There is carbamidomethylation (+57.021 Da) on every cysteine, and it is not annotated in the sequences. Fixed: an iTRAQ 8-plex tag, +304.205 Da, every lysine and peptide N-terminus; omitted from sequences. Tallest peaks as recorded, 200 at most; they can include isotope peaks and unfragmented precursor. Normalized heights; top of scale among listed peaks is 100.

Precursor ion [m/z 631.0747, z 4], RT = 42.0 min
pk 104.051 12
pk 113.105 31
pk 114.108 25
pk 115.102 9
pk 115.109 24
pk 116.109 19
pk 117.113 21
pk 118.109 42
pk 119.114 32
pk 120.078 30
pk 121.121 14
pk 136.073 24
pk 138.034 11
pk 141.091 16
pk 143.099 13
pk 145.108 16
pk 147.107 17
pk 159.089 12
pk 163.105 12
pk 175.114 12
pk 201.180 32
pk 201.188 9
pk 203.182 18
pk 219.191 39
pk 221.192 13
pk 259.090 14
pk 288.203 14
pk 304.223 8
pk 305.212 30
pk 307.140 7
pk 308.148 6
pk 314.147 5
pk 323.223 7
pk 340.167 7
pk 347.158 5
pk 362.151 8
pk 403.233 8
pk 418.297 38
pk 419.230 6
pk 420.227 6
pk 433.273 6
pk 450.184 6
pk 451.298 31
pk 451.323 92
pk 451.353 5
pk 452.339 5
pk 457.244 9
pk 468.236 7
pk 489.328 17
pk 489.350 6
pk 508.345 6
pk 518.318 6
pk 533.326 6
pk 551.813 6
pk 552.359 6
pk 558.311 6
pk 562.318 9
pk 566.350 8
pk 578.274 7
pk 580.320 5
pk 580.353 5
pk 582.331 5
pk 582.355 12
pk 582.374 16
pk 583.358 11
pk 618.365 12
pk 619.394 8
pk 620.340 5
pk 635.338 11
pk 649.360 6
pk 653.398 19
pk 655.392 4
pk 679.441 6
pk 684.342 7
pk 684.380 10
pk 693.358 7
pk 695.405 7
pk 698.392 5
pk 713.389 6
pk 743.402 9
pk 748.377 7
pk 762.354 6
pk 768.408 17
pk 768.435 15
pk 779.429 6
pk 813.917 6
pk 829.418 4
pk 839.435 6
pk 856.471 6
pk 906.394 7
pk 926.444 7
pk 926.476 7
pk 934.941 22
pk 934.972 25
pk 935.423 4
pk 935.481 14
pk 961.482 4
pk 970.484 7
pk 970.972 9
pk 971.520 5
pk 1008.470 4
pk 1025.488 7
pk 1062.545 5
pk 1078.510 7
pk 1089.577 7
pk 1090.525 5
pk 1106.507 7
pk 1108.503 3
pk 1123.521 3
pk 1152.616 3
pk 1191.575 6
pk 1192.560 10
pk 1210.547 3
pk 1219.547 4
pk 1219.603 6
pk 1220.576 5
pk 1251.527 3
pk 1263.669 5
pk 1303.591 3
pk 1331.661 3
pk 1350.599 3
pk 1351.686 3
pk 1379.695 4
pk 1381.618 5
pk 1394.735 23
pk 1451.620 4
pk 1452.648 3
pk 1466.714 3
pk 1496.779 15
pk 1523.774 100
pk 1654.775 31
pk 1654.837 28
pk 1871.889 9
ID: LAEQAERYEEMVDAMK
Match confidence: confident, 99%
Runners-up: none close
Theoretical neutral mass: 2520.2814 Da
Error: -4.6 ppm
Matched intensity: 43%
Measured neutral mass: 2520.270 Da
Residues the ladder does not order: Q4-R7, Y8-E9
Peaks accounted for: {"104.051": "Imm-M", "113.105": "reporter", "114.108": "reporter", "115.102": "reporter", "115.109": "reporter", "116.109": "reporter", "117.113": "reporter", "118.109": "reporter", "119.114": "reporter", "121.121": "reporter", "136.073": "Imm-Y", "305.212": "cleaved tag", "418.297": "b1", "451.323": "y1", "489.328": "b2", "551.813": "b7^2", "582.355": "y2", "618.365": "b3", "653.398": "y3", "768.435": "y4", "926.444": "b13-NH3^2", "934.941": "b13^2", "961.482": "b14-H2O^2", "970.484": "b14^2", "1008.470": "y14-NH3^2", "1394.735": "b9", "1523.774": "b10", "1654.775": "b11"}

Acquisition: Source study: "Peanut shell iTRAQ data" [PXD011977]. The sample was sourced from Arachis hypogaea. Proteolysis was carried out with trypsin. The spectra were recorded on TripleTOF 5600.